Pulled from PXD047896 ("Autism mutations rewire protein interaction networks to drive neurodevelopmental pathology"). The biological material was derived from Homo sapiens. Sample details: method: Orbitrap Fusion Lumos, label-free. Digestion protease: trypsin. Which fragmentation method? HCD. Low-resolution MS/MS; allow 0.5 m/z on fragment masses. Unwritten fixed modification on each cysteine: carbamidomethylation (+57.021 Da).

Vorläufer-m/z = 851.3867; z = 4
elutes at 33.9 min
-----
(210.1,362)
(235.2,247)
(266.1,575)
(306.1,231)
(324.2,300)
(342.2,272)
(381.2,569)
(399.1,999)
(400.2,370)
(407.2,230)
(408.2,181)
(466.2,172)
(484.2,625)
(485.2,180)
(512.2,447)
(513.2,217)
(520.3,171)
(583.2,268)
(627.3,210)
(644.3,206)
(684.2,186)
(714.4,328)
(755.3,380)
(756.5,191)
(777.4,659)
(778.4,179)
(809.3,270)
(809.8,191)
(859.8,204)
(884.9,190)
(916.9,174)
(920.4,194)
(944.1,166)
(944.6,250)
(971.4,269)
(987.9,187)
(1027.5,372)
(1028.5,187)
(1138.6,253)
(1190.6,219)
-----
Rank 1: (pyro)-QETGIAGHPTYQFSANTGPAHYM(ox)TEGHLTMR
ID confidence: 0.98
Mods: cyclisation to pyroglutamate on the N-terminus and oxidation on M23; Elemental formula: C147H216N42O48S2; Theoretical neutral mass: 3401.5194 Da; Mass error: -0.5 ppm; Share of listed intensity explained: 59%; Bond coverage: 14 of 30; Protein match: Dual specificity tyrosine-phosphorylation-regulated kinase 1A (DYRK1A, Q13627); Precursor neutral mass: 3401.518 Da
Marked peaks:
-----
(210.1,362) "unassigned"
(235.2,247) "unassigned"
(266.1,575) "unassigned"
(306.1,231) "y2+"
(324.2,300) "b3-H2O+"
(342.2,272) "b3+"
(381.2,569) "b4-H2O+"
(399.1,999) "b4+"
(400.2,370) "b4+ isotope"
(407.2,230) "y3+"
(408.2,181) "unassigned"
(466.2,172) "unassigned"
(484.2,625) "a5+"
(485.2,180) "unassigned"
(512.2,447) "b5+"
(513.2,217) "unassigned"
(520.3,171) "y4+"
(583.2,268) "b6+"
(627.3,210) "unassigned"
(644.3,206) "unassigned"
(684.2,186) "unassigned"
(714.4,328) "y6+"
(755.3,380) "unassigned"
(756.5,191) "unassigned"
(777.4,659) "b8+"
(778.4,179) "b8+ isotope"
(809.3,270) "unassigned"
(809.8,191) "unassigned"
(859.8,204) "y15++"
(884.9,190) "b17-H2O++"
(916.9,174) "y16++"
(920.4,194) "unassigned"
(944.1,166) "unassigned"
(944.6,250) "y8+"
(971.4,269) "b19++"
(987.9,187) "unassigned"
(1027.5,372) "unassigned"
(1028.5,187) "unassigned"
(1138.6,253) "b11+"
(1190.6,219) "unassigned"
-----